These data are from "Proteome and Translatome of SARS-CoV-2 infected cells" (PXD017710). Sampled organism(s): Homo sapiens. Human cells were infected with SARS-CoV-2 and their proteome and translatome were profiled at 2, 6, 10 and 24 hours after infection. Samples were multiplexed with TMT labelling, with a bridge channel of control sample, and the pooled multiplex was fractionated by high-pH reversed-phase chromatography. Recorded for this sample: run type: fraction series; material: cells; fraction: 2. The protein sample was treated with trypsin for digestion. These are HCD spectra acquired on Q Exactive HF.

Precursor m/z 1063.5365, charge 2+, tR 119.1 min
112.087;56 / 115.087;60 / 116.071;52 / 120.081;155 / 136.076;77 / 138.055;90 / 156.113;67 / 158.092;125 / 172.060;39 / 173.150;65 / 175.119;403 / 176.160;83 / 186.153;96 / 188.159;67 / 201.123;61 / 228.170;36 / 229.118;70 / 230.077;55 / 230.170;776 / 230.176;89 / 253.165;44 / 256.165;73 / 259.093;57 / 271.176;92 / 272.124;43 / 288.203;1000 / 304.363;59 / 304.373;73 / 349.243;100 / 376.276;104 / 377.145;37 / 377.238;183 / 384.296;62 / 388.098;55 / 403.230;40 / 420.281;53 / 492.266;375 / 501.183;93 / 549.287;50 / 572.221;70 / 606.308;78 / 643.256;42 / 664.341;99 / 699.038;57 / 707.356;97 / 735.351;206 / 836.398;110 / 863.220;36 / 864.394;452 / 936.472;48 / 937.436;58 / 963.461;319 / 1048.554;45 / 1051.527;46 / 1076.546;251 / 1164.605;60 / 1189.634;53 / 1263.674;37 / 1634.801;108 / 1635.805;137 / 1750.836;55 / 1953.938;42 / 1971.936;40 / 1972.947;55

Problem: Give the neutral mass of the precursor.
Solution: M = (m/z − 1.00728) × 2 = 2125.058 Da.

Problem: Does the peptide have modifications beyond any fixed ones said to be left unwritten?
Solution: Yes (a TMT 6/10/11-plex tag on the N-terminus).

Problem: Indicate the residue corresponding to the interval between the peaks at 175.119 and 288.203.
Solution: The distance between the peaks is 113.084, which fits the residue mass of leucine or isoleucine (L/I), 113.084.

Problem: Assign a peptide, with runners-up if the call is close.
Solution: [TMT6plex]-FDGGEEVLISGEFNDLR (prob. 99%)

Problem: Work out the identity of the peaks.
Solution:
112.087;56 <immonium R-NH3> / 115.087;60 <n/a> / 116.071;52 <n/a> / 120.081;155 <immonium F> / 136.076;77 <n/a> / 138.055;90 <n/a> / 156.113;67 <n/a> / 158.092;125 <y_1-NH3> / 172.060;39 <n/a> / 173.150;65 <n/a> / 175.119;403 <y_1> / 176.160;83 <n/a> / 186.153;96 <n/a> / 188.159;67 <n/a> / 201.123;61 <int(IS)> / 228.170;36 <n/a> / 229.118;70 <int(EV)> / 230.077;55 <int(ND)> / 230.170;776 <cleaved tag> / 230.176;89 <n/a> / 253.165;44 <n/a> / 256.165;73 <n/a> / 259.093;57 <int(EE)> / 271.176;92 <y_2-NH3> / 272.124;43 <n/a> / 288.203;1000 <y_2> / 304.363;59 <n/a> / 304.373;73 <n/a> / 349.243;100 <a_1> / 376.276;104 <n/a> / 377.145;37 <int(FND)> / 377.238;183 <b_1> / 384.296;62 <n/a> / 388.098;55 <n/a> / 403.230;40 <y_3> / 420.281;53 <n/a> / 492.266;375 <b_2> / 501.183;93 <n/a> / 549.287;50 <b_3> / 572.221;70 <n/a> / 606.308;78 <b_4> / 643.256;42 <n/a> / 664.341;99 <y_5> / 699.038;57 <n/a> / 707.356;97 <a_5> / 735.351;206 <b_5> / 836.398;110 <a_6> / 863.220;36 <n/a> / 864.394;452 <b_6> / 936.472;48 <n/a> / 937.436;58 <y_8> / 963.461;319 <b_7> / 1048.554;45 <a_8> / 1051.527;46 <n/a> / 1076.546;251 <b_8> / 1164.605;60 <n/a> / 1189.634;53 <b_9> / 1263.674;37 <n/a> / 1634.801;108 <y_15> / 1635.805;137 <y_15 isotope> / 1750.836;55 <n/a> / 1953.938;42 <n/a> / 1971.936;40 <n/a> / 1972.947;55 <n/a>

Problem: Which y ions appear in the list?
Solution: y1, y2, y3, y5, y8 and y15.

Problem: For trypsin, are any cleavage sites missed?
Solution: None present.